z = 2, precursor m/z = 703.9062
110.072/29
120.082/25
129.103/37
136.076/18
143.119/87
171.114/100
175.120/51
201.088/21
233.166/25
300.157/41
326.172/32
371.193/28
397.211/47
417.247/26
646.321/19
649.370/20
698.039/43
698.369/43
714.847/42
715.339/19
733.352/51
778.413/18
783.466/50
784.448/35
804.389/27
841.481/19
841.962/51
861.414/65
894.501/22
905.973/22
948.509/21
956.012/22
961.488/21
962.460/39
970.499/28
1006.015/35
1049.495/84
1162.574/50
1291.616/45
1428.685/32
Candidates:
#1 [-17.0265]-QTIAVQPETPVLK (confidence 60%)
#2 none of these (confidence 40%)
Neutral mass: 1405.798 Da
Fragment assignments:
y7+	783.466
b4+	397.211
y1-H2O+	129.103
b3+	326.172
y8-NH3+	894.501
Another precursor seems to contribute: VAEAVVLHEISTGASNDLER (3+), giving b2+ 171.114, y1+ 175.120, b3+ 300.157, b4+ 371.193, y3+ 417.247, y6+ 733.352, y7+ 804.389, b9+ 948.509, y9+ 962.460, y11+ 1162.574, y12+ 1291.616

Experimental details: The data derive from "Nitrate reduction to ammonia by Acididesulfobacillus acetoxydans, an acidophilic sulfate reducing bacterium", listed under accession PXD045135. Sample: Acididesulfobacillus acetoxydans. Experimental condition: strain: DSM 29876; material: cells; medium: anoxic basal medium with glycerol and yeast extract; time: mid-exponential phase; treatment: nitrate as electron acceptor (20 mM nitrate). The proteins underwent trypsin digestion. Instrument: Orbitrap Exploris 480, HCD.